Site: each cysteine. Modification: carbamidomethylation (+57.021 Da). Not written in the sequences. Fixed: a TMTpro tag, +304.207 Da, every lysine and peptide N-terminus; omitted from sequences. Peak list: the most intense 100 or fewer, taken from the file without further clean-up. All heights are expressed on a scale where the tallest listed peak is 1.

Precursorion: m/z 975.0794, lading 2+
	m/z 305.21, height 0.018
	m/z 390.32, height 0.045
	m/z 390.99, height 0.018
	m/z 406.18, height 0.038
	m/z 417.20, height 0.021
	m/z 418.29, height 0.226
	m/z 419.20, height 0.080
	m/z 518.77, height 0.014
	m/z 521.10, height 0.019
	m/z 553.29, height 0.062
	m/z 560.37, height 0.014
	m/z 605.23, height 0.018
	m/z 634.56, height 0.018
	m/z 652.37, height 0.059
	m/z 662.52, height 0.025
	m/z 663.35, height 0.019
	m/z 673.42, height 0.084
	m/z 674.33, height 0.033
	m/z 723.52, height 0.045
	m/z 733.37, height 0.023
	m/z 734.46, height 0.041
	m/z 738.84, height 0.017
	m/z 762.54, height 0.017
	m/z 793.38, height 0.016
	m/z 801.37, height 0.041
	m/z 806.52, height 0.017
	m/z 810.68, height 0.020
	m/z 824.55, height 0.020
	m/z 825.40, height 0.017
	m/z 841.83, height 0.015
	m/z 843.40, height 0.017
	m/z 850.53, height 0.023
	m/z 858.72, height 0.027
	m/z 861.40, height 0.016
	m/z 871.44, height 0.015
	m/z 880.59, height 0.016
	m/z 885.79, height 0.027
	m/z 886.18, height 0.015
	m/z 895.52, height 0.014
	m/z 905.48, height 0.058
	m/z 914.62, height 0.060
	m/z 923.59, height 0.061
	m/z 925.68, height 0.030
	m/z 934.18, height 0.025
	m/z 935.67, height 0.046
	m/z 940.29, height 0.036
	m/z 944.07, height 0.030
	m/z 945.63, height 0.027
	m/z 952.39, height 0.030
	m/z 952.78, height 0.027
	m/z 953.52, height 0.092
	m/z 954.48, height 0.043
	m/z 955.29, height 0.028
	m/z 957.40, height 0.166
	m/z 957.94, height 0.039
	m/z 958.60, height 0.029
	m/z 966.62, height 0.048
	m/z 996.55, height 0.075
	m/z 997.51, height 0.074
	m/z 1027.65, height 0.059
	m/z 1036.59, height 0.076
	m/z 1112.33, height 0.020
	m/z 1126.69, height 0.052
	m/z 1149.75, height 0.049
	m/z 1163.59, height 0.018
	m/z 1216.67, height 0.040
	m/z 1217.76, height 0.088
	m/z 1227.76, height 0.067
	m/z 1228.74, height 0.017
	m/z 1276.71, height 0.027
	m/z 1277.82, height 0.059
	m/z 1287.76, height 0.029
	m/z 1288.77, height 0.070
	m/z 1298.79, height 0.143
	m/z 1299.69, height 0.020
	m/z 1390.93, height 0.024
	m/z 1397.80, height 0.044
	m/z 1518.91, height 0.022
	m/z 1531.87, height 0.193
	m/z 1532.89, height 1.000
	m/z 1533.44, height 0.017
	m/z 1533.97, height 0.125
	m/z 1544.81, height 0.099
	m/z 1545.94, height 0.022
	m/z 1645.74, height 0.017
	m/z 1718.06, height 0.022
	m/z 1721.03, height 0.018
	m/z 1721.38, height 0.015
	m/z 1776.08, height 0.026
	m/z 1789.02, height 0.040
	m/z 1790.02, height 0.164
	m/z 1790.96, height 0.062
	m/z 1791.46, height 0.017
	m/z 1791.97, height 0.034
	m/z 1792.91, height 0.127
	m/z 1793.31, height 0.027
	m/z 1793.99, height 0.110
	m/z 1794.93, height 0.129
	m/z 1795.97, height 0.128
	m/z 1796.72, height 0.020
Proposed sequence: LPFAGYPLIGAASVLR [high]
Formula: C87[13C]7H150N20[15N]2O22
Precursor error: -1.4 ppm
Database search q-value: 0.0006
Source protein: Phenazine biosynthesis protein PhzF like (KY5_0212, A0A291Q0I2)
Stretches of unproven order: P2-F3, G5-Y6, P7-I9, G10-R16
What each peak is: 673.42 (y7), 996.55 (y10), 1216.67 (y12), 1287.76 (y13), 1531.87 (y15), 418.29 (b1), 662.52 (b3), 733.37 (b4), 953.52 (b6), 1276.71 (b9), 935.67 (b6-H2O), 1544.81 (b13-H2O), 390.32 (a1), 925.68 (a6), 419.20 (b1 iso1), 674.33 (y7 iso1), 954.48 (b6 iso1), 1545.94 (b13-H2O iso1)

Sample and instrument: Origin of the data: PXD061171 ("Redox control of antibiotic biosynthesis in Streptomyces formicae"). Source species: Streptomyces formicae. Conditions of this sample: material: whole-cell biomass; medium: SFM agar; time: 5 days growth. Peptides were produced with trypsin as the protease. For these measurements the instrument was Orbitrap Eclipse and fragmentation was done by CID. The fragment scans are low resolution (about ±0.5 m/z).